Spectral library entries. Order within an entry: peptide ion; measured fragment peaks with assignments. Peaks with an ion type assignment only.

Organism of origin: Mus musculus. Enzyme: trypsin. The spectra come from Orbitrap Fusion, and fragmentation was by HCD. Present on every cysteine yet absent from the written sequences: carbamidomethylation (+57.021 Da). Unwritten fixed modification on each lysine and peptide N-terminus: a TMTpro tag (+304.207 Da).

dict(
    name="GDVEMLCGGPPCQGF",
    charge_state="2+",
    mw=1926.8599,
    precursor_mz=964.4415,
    msms=[(120.081,15,"immonium F"),(166.087,12,"y(1)"),(275.081,14,"int(CGG)"),(305.217,14,"intact tag"),(477.265,40,"b(2)"),(483.204,20,"int(PPCQ)"),(576.333,24,"b(3)"),(608.250,26,"y(5)"),(688.272,20,"y(6)-NH3"),(705.303,100,"y(6)"),(705.377,73,"b(4)"),(836.417,95,"b(5)"),(921.503,18,"a(6)"),(949.501,69,"b(6)"),(1109.533,23,"b(7)"),(1166.552,31,"b(8)"),(1223.578,64,"b(9)")]
)
Estimated probability: 0.99